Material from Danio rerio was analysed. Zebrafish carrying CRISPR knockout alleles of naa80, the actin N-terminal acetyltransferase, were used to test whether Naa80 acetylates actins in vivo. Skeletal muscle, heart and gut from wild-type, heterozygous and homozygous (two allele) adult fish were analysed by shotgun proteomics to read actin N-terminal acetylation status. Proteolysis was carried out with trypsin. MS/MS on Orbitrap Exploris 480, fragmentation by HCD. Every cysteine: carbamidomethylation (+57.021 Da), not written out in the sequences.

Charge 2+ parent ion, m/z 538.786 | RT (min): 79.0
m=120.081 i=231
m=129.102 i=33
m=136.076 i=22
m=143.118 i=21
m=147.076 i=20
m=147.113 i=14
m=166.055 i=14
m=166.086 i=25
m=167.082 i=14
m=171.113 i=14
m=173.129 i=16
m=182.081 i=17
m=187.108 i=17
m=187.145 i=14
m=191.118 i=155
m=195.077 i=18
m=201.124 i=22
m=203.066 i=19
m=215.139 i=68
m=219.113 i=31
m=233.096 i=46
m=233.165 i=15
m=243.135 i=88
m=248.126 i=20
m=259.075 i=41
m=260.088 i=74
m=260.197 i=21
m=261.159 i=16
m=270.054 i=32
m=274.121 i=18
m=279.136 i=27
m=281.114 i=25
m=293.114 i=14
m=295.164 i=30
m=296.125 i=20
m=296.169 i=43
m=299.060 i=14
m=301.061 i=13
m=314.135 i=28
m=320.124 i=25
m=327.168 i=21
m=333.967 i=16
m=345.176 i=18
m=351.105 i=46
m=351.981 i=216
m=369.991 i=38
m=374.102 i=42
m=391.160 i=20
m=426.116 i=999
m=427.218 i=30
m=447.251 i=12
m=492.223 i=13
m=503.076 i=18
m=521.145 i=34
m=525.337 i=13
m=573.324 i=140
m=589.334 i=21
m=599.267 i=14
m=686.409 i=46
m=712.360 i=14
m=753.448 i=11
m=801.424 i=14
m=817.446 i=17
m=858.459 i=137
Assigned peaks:
120.081 → immonium F
129.102 → y1-H2O
147.113 → y1
191.118 → a2
219.113 → b2
260.197 → y2
296.125 → internal-PSE-H2O
314.135 → internal-PSE
320.124 → internal-FGD
391.160 → b4
427.218 → internal-IPSE
573.324 → y5
686.409 → y6
858.459 → y8
Best match: AFGDIPSELK
Est. probability: 0.99
Calculated monoisotopic mass: 1075.5550 Da
Explained intensity: 28%
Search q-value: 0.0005
Measured neutral mass: 1075.557 Da
Peptide ends: one end was not made by the enzyme
Order not shown by the fragments: A1-F2, G3-D4, P6-E8